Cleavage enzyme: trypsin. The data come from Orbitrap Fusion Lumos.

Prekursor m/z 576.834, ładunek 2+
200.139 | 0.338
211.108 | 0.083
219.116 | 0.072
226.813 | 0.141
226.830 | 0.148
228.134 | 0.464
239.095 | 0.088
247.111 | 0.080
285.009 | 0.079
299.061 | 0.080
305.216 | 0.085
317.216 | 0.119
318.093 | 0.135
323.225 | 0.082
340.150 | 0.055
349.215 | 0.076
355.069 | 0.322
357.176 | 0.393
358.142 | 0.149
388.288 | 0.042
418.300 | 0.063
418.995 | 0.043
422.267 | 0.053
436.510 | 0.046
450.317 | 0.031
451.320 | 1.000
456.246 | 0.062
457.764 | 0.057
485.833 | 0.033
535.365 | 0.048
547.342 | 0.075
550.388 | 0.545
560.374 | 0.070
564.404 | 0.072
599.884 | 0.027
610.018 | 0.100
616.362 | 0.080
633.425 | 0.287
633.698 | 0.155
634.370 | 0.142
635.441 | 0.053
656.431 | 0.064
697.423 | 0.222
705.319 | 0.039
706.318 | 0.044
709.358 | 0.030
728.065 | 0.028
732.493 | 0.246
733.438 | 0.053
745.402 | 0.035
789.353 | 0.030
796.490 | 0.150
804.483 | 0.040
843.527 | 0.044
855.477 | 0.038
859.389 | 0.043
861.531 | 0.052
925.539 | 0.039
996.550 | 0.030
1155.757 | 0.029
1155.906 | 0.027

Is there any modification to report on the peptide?
Yes. Present: oxidation on M5 and a TMTpro tag on K7.

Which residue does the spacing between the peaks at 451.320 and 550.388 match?
The step is 99.068; valine (V) has residue mass 99.068 and matches it.

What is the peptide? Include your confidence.
NLEVM[Oxidation]VK[TMTpro]
P(correct): 0.99

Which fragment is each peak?
y1	451.320
y2	550.388
b2	228.134
b3	357.176
a2	200.139
y3-CH4SO	633.425
y4-CH4SO	732.493
y3	697.423
y4	796.490
intact tag	305.216
b2-NH3	211.108
int(VM[Oxidation])	247.111
int(VM[Oxidation]-CO)	219.116
b4	456.246
b3-NH3	340.150
y5-CH4SO	861.531
y5	925.539

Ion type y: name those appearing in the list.
y1, y2, y3, y4 and y5.

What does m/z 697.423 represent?
The ion at m/z 697.423 is y3, corresponding to the last 3 residues (MVK), charge 1+.